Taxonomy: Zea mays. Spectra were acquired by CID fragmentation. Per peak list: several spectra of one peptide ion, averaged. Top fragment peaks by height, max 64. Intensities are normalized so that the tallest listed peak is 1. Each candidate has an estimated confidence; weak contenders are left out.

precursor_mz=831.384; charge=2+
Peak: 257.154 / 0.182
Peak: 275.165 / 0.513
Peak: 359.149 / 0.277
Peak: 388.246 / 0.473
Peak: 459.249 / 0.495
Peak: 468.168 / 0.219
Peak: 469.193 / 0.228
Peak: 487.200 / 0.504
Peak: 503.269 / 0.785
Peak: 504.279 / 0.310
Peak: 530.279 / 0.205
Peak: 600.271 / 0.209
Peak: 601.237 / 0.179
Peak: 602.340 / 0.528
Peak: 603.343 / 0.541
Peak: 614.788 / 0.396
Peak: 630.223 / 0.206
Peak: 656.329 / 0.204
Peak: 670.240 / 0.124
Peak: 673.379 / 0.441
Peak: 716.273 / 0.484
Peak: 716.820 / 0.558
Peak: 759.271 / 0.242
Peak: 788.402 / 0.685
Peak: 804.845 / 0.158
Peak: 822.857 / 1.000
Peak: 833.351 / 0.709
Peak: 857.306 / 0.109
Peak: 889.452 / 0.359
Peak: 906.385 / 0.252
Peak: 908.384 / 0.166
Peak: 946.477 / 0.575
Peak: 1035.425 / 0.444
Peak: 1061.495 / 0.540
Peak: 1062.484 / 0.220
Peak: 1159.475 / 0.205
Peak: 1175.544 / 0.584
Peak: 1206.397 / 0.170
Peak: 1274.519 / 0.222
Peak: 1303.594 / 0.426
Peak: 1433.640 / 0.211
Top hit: TQEQNDGTDAVDIQK (99%)
Molecular formula: C66H108N20O30 | Explained intensity: 69% | Cleavages seen: 12 of 14
Interpreted peaks:
257.154 y(2)-H2O
275.165 y(2)
359.149 b(3)
388.246 y(3)
469.193 b(4)-H2O
487.200 b(4)
503.269 y(4)
504.279 y(4) isotope
601.237 b(5)
602.340 y(5)
656.329 y(6)-NH3
673.379 y(6)
716.273 b(6)
716.820 y(13)(2+)
788.402 y(7)
822.857 precursor-NH3(2+)
857.306 b(8)-NH3
889.452 y(8)
946.477 y(9)
1061.495 y(10)
1062.484 y(10) isotope
1159.475 b(11)
1175.544 y(11)
1274.519 b(12)
1303.594 y(12)